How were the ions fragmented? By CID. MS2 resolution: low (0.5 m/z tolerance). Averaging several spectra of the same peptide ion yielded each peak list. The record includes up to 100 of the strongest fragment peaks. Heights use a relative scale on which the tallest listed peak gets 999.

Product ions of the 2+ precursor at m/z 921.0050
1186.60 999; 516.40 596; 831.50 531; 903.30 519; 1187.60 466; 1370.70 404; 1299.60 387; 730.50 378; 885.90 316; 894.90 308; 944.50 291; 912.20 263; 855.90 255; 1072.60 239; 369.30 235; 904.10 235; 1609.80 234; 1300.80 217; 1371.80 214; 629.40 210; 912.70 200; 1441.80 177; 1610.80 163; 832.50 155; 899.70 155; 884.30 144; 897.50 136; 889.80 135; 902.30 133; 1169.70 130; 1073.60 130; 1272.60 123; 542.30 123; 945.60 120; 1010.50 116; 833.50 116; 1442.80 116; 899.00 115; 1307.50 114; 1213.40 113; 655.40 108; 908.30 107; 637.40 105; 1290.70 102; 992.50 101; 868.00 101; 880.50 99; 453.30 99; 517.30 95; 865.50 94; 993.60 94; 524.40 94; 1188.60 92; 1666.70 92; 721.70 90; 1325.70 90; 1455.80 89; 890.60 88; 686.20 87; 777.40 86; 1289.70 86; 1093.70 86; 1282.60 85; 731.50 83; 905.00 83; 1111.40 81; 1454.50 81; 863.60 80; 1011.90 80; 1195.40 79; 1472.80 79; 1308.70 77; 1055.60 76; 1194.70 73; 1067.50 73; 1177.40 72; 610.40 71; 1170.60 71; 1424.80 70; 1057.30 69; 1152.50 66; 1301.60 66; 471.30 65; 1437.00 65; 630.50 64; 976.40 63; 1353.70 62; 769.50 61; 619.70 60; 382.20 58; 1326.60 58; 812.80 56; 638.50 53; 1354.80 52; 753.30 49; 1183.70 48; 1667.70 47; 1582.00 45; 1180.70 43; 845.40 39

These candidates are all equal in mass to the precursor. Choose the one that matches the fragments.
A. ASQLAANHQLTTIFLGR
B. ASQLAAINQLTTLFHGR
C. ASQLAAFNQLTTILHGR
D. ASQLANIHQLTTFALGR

Best fit: B

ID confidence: 0.99
Peaks accounted for:
| m/z | ion |
|---|---|
| 369.30 | y3 |
| 382.20 | b4-H2O |
| 453.30 | b5-H2O |
| 471.30 | b5 |
| 516.40 | y4 |
| 517.30 | y4+i |
| 524.40 | b6-H2O |
| 542.30 | b6 |
| 629.40 | y5 |
| 630.50 | y5+i |
| 637.40 | b7-H2O |
| 655.40 | b7 |
| 686.20 | y12^2 |
| 721.70 | y13^2 |
| 730.50 | y6 |
| 731.50 | y6+i |
| 769.50 | b8 |
| 831.50 | y7 |
| 832.50 | y7+i |
| 880.50 | b9-NH3 |
| 885.90 | y16^2 |
| 897.50 | b9 |
| 912.20 | parent-H2O^2 |
| 944.50 | y8 |
| 945.60 | y8+i |
| 992.50 | b10-H2O |
| 1010.50 | b10 |
| 1055.60 | y9-NH3 |
| 1072.60 | y9 |
| 1073.60 | y9+i |
| 1093.70 | b11-H2O |
| 1169.70 | y10-NH3 |
| 1170.60 | y10-NH3+i |
| 1186.60 | y10 |
| 1187.60 | y10+i |
| 1194.70 | b12-H2O |
| 1282.60 | y11-NH3 |
| 1299.60 | y11 |
| 1325.70 | b13 |
| 1326.60 | b13+i |
| 1353.70 | y12-NH3 |
| 1354.80 | y12-NH3+i |
| 1370.70 | y12 |
| 1371.80 | y12+i |
| 1424.80 | y13-NH3 |
| 1441.80 | y13 |
| 1442.80 | y13+i |
| 1455.80 | b14-NH3 |
| 1472.80 | b14 |
| 1582.00 | a15 |
| 1609.80 | b15 |
| 1610.80 | b15+i |